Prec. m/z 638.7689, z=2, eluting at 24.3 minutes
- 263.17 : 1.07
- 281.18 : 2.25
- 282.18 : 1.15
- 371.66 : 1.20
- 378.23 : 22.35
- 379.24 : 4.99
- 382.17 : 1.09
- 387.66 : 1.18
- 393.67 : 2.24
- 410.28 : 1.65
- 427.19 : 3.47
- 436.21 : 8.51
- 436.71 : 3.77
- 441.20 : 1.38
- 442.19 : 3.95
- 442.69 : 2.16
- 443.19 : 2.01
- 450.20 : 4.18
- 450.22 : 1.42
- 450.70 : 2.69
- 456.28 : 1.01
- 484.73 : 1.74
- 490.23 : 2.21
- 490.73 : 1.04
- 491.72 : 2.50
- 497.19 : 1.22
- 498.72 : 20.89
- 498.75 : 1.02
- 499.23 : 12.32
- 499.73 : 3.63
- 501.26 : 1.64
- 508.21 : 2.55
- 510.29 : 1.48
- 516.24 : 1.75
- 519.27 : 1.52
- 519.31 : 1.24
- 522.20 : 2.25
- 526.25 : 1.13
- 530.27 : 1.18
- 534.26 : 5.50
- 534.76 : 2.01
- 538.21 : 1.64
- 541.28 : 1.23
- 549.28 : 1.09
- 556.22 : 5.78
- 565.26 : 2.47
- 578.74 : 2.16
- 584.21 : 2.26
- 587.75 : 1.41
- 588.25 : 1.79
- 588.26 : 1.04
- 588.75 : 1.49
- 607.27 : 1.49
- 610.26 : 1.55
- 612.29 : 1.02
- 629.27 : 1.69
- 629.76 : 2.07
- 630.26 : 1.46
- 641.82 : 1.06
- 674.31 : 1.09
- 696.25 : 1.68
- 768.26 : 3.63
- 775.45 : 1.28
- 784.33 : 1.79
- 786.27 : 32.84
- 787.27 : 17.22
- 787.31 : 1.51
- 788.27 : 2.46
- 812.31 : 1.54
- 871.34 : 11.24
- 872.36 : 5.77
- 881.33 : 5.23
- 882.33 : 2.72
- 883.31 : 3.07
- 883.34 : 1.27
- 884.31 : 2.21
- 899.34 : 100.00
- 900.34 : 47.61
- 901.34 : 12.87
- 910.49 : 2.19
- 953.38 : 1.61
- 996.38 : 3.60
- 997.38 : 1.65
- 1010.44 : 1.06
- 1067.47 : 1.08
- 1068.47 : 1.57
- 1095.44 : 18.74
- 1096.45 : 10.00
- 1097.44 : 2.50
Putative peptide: DSSHEDDLPVY
Estimated confidence: 99%
Alternative assignments: none in contention
Mods: none; Elemental formula: C54H77N13O23; Monoisotopic mass: 1275.5255 Da; Precursor error: -1.8 ppm; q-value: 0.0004; From protein: Isoform LCRMP-4 of Dihydropyrimidinase-related protein 3 (DPYSL3, Q14195-2); Protein's organism: Homo sapiens
Fragment ions: 899.34 is b8; 900.34 is b8 isotope; 786.27 is b7; 378.23 is y3; 498.72 is b9^2+; 1095.44 is b10; 787.27 is b7 isotope; 871.34 is a8; 1096.45 is b10 isotope; 556.22 is b5; 881.33 is b8-18; 379.24 is y3 isotope; 768.26 is b7-18; 996.38 is b9; 427.19 is b4; 882.33 is b8-18 isotope; 281.18 is y2; 629.76 is precursor-18^2+; 997.38 is b9 isotope

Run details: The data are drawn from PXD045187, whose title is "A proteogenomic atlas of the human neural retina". The material is from Homo sapiens. Proteins were proteolysed with chymotrypsin. MS/MS acquired on timsTOF Pro 2. The fragment scans are low resolution (about ±0.5 m/z).